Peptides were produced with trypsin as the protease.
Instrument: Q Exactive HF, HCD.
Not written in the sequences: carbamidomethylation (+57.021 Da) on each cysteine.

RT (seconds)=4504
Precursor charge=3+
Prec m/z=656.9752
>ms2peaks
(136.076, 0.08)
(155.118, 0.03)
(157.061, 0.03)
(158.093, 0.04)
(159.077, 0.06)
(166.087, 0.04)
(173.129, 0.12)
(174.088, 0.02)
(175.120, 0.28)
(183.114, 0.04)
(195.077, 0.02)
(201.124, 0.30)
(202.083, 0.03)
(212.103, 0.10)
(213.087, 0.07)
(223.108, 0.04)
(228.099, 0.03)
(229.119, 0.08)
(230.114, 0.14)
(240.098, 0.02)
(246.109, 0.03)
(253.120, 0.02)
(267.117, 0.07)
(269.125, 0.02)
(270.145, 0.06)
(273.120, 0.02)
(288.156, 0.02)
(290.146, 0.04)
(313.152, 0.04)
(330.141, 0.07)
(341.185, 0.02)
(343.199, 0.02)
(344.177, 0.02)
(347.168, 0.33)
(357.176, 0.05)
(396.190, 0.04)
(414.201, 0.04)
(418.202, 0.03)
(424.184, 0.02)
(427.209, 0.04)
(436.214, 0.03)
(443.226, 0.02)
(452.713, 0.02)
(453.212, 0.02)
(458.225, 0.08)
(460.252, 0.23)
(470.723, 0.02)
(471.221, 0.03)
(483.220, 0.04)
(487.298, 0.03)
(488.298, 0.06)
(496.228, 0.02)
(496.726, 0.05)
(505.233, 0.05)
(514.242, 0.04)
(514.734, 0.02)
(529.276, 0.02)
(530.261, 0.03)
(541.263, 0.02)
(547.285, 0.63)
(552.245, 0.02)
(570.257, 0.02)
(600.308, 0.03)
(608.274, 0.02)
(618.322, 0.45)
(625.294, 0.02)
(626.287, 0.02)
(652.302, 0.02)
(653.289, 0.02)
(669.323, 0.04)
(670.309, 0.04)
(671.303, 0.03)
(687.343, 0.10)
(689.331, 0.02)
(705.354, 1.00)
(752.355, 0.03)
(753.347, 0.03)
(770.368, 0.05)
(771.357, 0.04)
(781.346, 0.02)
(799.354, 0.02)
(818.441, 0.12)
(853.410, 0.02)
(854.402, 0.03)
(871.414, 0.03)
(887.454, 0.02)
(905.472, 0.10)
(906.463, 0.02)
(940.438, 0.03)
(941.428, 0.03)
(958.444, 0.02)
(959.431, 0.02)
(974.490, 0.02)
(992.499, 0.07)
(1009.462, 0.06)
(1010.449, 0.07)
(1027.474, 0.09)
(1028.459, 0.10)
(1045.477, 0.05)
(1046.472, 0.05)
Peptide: [Acetyl]-DIQM[Oxidation]TQTTSSLSASLGDR (confident, 99%)
Molecular formula: C78H133N23O34S; Precursor mass error: -3.5 ppm; Measured neutral mass: 1967.904 Da; Stretches of unproven order: D1-T8
Interpreted peaks:
ion	m/z
y1-NH3	158.093
int SA	159.077
int SL-CO	173.129
y3(2+)	174.088
y1	175.120
int SL-H2O	183.114
int SL	201.124
int TQ-H2O	212.103
int SAS-H2O	228.099
int TQ	230.114
int SAS	246.109
b2-H2O	253.120
int SSL-H2O	270.145
y2-NH3	273.120
int SSL	288.156
y2	290.146
y3-NH3	330.141
y7-H2O(2+)	344.177
y3	347.168
y4-NH3	443.226
y4	460.252
y5-H2O	529.276
y5-NH3	530.261
y5	547.285
y6-H2O	600.308
y6	618.322
y7-H2O	687.343
y7	705.354
y8	818.441
y9-H2O	887.454
y9	905.472
y10-H2O	974.490
y10	992.499